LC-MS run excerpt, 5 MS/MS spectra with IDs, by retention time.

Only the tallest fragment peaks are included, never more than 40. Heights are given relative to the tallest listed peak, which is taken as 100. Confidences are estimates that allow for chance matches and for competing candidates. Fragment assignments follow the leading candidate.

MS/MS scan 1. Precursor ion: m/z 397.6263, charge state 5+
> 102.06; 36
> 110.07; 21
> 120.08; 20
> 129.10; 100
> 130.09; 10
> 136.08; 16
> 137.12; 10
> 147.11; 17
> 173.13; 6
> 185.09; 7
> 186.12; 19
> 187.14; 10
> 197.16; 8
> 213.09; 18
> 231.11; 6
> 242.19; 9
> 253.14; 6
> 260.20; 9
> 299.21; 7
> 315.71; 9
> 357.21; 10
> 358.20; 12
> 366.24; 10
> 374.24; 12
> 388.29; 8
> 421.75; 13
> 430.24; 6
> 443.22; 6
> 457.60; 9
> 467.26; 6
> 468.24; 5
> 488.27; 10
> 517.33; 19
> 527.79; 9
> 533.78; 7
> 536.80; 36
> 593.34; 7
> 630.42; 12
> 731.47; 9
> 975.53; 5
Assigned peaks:
ion	m/z
imm E	102.06
y_1-H2O	129.10
y_1-NH3	130.09
y_1	147.11
int(PD-CO)	185.09
int(GK)	186.12
int(PD)	213.09
b_2	242.19
y_2	260.20
int(GKI)	299.21
y_5++	315.71
b_3	357.21
y_9+++	358.20
y_6++	366.24
y_3	388.29
y_7-H2O++	421.75
int(QEGK)	443.22
y_12+++	457.60
b_4-H2O	467.26
b_4-NH3	468.24
y_8++	488.27
y_4	517.33
y_9-H2O++	527.79
y_9++	536.80
y_10++	593.34
y_5	630.42
y_6	731.47
y_8	975.53
Proposed sequence: KIDQEGKIPDETLEKLK
P(correct): 99%

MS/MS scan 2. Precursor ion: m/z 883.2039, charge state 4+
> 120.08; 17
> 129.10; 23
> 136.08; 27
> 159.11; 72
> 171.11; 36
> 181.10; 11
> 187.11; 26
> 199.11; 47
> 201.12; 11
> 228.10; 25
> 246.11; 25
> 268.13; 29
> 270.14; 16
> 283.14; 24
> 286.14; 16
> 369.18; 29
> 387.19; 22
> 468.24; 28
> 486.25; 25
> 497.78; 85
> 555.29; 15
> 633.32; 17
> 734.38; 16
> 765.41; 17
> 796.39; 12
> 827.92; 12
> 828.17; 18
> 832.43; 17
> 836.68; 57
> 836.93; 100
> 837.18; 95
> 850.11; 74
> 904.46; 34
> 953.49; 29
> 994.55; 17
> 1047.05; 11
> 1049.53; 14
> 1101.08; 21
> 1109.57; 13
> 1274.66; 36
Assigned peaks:
ion	m/z
imm F	120.08
imm Y	136.08
a_2	159.11
b_2	187.11
int(PTS-H2O)	268.13
int(PTS)	286.14
int(PTST)	387.19
int(PTSTV)	486.25
y_8++	497.78
y_9++	555.29
int(PTSTVF)	633.32
y_6	765.41
y_31++++	836.68
y_31++++ 13C	836.93
y_31++++ 13C2	837.18
y_24+++	850.11
y_25+++	904.46
y_26+++	953.49
y_8	994.55
y_19++	1047.05
y_9	1109.57
y_24++	1274.66
Proposed sequence: SVPTSTVFYPSDGVATEKAVELAAN(deam)TKGIC(cam)FIR
P(correct): 90%

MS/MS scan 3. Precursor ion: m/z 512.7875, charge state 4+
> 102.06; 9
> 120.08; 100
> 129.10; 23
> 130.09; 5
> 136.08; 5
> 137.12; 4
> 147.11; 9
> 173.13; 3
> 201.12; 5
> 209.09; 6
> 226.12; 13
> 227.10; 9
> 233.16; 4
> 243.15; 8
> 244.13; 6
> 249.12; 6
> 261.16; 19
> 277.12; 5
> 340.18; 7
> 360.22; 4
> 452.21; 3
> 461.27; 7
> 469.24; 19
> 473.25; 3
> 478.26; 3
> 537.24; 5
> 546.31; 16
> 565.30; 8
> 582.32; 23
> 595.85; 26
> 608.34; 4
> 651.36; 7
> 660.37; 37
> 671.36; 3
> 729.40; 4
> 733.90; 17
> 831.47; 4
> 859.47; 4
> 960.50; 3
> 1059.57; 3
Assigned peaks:
ion	m/z
imm E	102.06
imm F	120.08
y_1-H2O	129.10
y_1-NH3	130.09
y_1	147.11
int(TV-CO)	173.13
int(TV)	201.12
int(PE-H2O)	209.09
b_2-NH3	226.12
int(PE)	227.10
b_2	243.15
y_2-NH3	244.13
int(FT)	249.12
y_2	261.16
int(FE)	277.12
int(PEI)	340.18
y_3	360.22
b_4-NH3	452.21
y_4	461.27
b_4	469.24
y_9++	546.31
b_5-NH3	565.30
b_5	582.32
y_10++	595.85
y_5	608.34
y_11-H2O++	651.36
y_11++	660.37
b_11++	671.36
b_6	729.40
y_12++	733.90
Proposed sequence: NKPEIFEVIRDVFTVNK
P(correct): 99%

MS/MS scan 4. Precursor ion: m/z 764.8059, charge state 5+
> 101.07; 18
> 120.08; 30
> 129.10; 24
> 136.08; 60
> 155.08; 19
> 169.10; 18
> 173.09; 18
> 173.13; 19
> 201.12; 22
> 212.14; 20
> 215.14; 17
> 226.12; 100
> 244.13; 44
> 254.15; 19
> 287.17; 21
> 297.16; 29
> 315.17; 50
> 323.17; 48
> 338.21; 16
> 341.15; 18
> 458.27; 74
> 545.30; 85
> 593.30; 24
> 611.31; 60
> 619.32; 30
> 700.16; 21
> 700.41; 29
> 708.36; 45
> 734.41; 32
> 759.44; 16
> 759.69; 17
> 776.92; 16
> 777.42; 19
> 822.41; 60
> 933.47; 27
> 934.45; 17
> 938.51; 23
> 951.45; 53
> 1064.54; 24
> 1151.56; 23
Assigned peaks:
ion	m/z
imm Q	101.07
imm F	120.08
imm Y	136.08
b_2-H2O	155.08
int(AP)	169.10
b_2	173.09
int(SL-CO)	173.13
int(SL)	201.12
b_3-H2O	226.12
b_3	244.13
a_4	287.17
b_4-H2O	297.16
b_4	315.17
int(PPQ)	323.17
int(PQD)	341.15
y_4	458.27
y_5	545.30
b_8-H2O	593.30
b_8	611.31
b_9	708.36
y_7	822.41
b_11	933.47
y_8	951.45
y_9	1064.54
y_10	1151.56
Proposed sequence: ATAAPAGAPPQPQDLEFTKLPNGLVIASLENYSPVSR
P(correct): 90%

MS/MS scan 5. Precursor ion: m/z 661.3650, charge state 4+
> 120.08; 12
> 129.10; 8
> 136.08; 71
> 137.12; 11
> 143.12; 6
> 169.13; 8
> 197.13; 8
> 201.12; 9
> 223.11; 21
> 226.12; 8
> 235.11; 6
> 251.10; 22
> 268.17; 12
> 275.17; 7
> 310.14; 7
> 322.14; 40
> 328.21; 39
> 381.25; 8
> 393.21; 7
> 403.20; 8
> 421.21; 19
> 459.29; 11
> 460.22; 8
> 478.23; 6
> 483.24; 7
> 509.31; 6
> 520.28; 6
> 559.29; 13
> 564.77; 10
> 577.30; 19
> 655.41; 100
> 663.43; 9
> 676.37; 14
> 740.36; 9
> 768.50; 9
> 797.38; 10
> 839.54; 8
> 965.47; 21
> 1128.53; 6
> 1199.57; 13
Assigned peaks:
ion	m/z
y_1-H2O	129.10
imm Y	136.08
int(VP-CO)	169.13
int(VP)	197.13
a_2	223.11
int(GPA)	226.12
int(YA)	235.11
b_2	251.10
int(IGP)	268.17
y_2	275.17
int(PPD)	310.14
b_3	322.14
y_6++	328.21
int(AIPV)	381.25
a_4	393.21
b_4-H2O	403.20
b_4	421.21
y_4	459.29
int(PVALQ)	509.31
b_5	520.28
b_6-H2O	559.29
b_6	577.30
y_6	655.41
b_7	676.37
y_7	768.50
y_8	839.54
Proposed sequence: SYAVVGVPPDIM(ox)GIGPAYAIPVALQK
P(correct): 90%

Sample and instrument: The sample is from Homo sapiens. Sample conditions: material: prostate tissue (FFPE radical prostatectomy); extract: whole cell protein extract, SAX fractionated; method: Super-SILAC spike-in reference, Q Exactive. Peptides were produced with trypsin as the protease. Fragmentation was done with HCD.